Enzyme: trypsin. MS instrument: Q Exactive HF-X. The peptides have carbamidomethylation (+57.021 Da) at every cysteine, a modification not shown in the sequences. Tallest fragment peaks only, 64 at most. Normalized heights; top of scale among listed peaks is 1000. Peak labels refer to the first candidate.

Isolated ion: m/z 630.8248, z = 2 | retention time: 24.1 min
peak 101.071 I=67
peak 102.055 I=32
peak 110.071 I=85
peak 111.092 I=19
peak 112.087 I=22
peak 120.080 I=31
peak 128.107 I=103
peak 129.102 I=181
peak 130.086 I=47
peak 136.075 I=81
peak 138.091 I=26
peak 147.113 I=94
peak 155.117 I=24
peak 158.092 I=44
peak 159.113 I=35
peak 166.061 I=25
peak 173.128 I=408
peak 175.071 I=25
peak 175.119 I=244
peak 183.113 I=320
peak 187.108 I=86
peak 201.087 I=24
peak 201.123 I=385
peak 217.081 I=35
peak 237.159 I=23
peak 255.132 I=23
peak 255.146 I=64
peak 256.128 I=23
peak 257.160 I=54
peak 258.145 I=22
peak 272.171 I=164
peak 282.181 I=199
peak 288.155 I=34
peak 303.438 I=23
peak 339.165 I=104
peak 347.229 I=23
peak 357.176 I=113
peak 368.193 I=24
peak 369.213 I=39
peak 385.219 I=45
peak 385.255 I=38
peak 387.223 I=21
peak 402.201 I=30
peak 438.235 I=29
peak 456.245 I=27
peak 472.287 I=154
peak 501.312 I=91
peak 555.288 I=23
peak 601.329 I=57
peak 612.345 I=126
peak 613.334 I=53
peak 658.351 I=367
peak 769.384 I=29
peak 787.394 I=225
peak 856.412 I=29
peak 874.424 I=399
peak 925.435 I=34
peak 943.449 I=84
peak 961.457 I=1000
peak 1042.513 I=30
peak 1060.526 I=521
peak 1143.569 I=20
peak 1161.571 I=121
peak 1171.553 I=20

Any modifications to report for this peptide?
No reportable modification.

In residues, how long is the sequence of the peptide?
The peptide has 12 residues.

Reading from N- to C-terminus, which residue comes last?
Residue: arginine (R).

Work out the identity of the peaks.
- imm(E), 102.055
- imm(R-NH3), 112.087
- y1-NH3, 158.092
- internal VS-CO, 159.113
- a2, 173.128
- internal SS, 175.071
- y1, 175.119
- b2-H2O, 183.113
- internal VS, 187.108
- b2, 201.123
- internal SE, 217.081
- y2-NH3, 255.146
- y2, 272.171
- b3-H2O, 282.181
- internal TVS, 288.155
- b4-H2O, 369.213
- y3, 385.255
- b4, 387.223
- b5-H2O, 456.245
- y4, 472.287
- y5, 601.329
- y6, 658.351
- y7-H2O, 769.384
- y7, 787.394
- y8-H2O, 856.412
- y8, 874.424
- y9-H2O, 943.449
- y9, 961.457
- y10-H2O, 1042.513
- y10, 1060.526
- y11-H2O, 1143.569
- y11, 1161.571

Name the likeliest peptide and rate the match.
VTVSSEGESLPR (99%)

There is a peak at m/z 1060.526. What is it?
Identity of m/z 1060.526: y10 - the last 10 residues (VSSEGESLPR), charge 1+.

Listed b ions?
b2 and b4.

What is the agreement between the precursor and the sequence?
The deviation from the calculated m/z of 630.8251 is -0.6 ppm.